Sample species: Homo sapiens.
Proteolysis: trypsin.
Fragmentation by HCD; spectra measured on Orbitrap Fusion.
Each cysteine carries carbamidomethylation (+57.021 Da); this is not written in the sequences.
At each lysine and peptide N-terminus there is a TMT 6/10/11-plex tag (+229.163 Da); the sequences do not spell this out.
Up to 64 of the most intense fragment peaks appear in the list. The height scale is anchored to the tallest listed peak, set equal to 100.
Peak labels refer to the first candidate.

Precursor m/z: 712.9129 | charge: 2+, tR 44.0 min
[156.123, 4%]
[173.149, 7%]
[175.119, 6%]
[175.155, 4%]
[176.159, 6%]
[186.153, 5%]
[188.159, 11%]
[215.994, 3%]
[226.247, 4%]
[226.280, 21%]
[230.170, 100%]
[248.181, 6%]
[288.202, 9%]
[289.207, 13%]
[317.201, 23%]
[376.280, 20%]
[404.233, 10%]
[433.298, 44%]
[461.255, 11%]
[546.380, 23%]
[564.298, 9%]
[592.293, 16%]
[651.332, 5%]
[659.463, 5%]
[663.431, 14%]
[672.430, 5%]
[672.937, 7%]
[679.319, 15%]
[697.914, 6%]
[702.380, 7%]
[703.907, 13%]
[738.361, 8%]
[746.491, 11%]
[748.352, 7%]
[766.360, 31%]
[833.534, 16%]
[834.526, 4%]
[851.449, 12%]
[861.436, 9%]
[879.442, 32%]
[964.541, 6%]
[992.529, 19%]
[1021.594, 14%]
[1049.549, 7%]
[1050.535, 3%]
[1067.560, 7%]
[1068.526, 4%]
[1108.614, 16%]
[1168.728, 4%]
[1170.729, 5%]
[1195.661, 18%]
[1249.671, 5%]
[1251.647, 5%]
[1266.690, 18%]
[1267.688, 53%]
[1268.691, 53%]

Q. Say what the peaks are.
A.
- 230.170: tag ion
- 433.298: y2+
- 879.442: b7+
- 766.360: b6+
- 317.201: b1+
- 546.380: y3+
- 376.280: y1+
- 992.529: b8+
- 833.534: y6+
- 1108.614: y9+
- 592.293: b4+
- 679.319: b5+
- 1021.594: y8+
- 703.907: p-H2O++
- 289.207: a1+
- 851.449: a7+
- 746.491: y5+
- 461.255: b3+
- 404.233: b2+
- 564.298: a4+
- 861.436: b7-H2O+
- 738.361: a6+
- 1049.549: b9+
- 748.352: b6-H2O+
- 659.463: y4+
- 651.332: a5+

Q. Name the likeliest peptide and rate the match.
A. SSGMSSLLGK (99%)

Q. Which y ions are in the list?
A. y1, y2, y3, y4, y5, y6, y8 and y9.